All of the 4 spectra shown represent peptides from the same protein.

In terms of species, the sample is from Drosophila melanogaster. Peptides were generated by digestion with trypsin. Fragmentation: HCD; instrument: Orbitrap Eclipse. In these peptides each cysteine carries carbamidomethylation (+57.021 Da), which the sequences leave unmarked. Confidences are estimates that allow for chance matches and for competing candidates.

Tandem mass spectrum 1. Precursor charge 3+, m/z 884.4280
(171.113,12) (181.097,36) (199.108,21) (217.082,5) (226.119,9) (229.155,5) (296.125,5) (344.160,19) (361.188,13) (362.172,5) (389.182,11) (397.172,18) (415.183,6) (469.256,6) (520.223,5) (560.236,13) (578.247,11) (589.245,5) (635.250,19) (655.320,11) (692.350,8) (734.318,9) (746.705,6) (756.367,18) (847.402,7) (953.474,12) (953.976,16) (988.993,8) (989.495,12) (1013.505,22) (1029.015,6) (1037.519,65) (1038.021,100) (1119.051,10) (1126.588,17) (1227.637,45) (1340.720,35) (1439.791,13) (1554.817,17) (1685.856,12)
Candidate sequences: {"TDPTYPAGYMDVITLEKTGEFFR": 0.99}
Peak labels:
171.113,internal PT-CO
181.097,internal PT-H2O
199.108,internal PT
217.082,b2
226.119,internal PAG
296.125,b3-H2O
344.160,internal PTY-H2O
362.172,internal PTY
389.182,internal YPAG
397.172,b4-H2O
415.183,b4
469.256,y3
520.223,internal PAGYM
560.236,b5-H2O
578.247,b5
635.250,internal PAGYMD
655.320,y5
756.367,y6
953.474,y16²⁺
953.976,y16²⁺+i
988.993,y17²⁺
989.495,y17²⁺+i
1013.505,y8
1029.015,y18-NH3²⁺
1037.519,y18²⁺
1038.021,y18²⁺+i
1119.051,y19²⁺
1126.588,y9
1227.637,y10
1340.720,y11
1439.791,y12
1554.817,y13
1685.856,y14

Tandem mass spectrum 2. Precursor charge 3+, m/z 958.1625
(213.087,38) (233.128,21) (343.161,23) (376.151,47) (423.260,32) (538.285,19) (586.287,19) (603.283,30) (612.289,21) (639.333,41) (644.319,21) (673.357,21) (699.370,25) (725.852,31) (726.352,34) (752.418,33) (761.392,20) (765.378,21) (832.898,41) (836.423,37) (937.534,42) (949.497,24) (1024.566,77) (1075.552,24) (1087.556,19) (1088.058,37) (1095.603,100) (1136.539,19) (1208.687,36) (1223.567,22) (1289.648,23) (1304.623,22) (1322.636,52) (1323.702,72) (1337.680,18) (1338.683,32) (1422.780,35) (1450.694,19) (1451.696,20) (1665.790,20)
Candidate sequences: {"YPDPLIHANDSVQVDIASGKITDYIK": 0.98}
Peak labels:
213.087,internal PD
233.128,a2
343.161,internal QVD
376.151,b3
423.260,y3
538.285,y4
586.287,b5
603.283,b11-H2O²⁺
612.289,b11²⁺
639.333,y5
699.370,b6
725.852,b13²⁺
726.352,b13²⁺+i
752.418,y6
832.898,b15²⁺
836.423,b7
937.534,y8
1024.566,y9
1087.556,y20²⁺
1088.058,y20²⁺+i
1095.603,y10
1136.539,b10
1208.687,y11
1223.567,b11
1304.623,b12-H2O
1322.636,b12
1323.702,y12
1422.780,y13
1450.694,b13
1451.696,b13+i

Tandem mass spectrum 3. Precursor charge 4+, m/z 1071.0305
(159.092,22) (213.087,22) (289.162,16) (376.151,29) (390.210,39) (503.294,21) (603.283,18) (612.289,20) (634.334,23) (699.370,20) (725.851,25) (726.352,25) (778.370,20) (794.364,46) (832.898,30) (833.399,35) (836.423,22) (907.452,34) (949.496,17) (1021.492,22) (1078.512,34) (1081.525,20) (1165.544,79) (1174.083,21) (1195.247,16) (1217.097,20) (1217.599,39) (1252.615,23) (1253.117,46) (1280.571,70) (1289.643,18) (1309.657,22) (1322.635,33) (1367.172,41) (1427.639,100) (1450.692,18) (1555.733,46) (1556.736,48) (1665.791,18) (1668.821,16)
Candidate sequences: {"YPDPLIHANDSVQVDIASGKITDYIKFDSGNLCMITGGR": 0.99}
Peak labels:
213.087,internal PD
289.162,y3
376.151,b3
390.210,y4
503.294,y5
603.283,b11-H2O²⁺
612.289,b11²⁺
634.334,y6
699.370,b6
725.851,b13²⁺
726.352,b13²⁺+i
778.370,y14²⁺
794.364,y7
832.898,b15²⁺
833.399,b15²⁺+i
836.423,b7
1078.512,y10
1165.544,y11
1217.097,y22²⁺
1217.599,y22²⁺+i
1252.615,y23²⁺
1253.117,y23²⁺+i
1280.571,y12
1322.635,b12
1427.639,y13
1450.692,b13
1555.733,y14
1556.736,y14+i
1668.821,y15

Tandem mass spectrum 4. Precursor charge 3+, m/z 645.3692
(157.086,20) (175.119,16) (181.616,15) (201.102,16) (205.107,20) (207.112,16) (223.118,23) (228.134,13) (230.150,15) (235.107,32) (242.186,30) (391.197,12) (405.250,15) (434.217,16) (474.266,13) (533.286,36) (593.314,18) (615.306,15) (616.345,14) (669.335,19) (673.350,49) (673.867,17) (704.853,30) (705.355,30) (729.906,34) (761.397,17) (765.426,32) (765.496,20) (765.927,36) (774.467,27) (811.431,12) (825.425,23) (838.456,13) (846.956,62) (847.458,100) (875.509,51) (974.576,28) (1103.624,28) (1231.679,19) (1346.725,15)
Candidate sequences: {"LKYALNGAEVTKIVMQR": 0.99}
Peak labels:
175.119,y1
207.112,internal YA-CO
228.134,internal LN
230.150,internal TK
235.107,internal YA
242.186,b2
405.250,b3
434.217,y3
533.286,y4
616.345,y11²⁺
729.906,y13²⁺
765.426,y14²⁺
765.927,y14²⁺+i
774.467,y6
846.956,y15²⁺
847.458,y15²⁺+i
875.509,y7
974.576,y8
1103.624,y9
1231.679,y11

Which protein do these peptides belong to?
Small ribosomal subunit protein eS4 (RpS4, P41042).

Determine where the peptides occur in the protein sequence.
LKYALNGAEVTKIVMQR (52-68), TDPTYPAGYMDVITLEKTGEFFR (78-100), YPDPLIHANDSVQVDIASGKITDYIK (149-174), YPDPLIHANDSVQVDIASGKITDYIKFDSGNLCMITGGR (149-187).

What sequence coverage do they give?
79 of 261 residues (30%).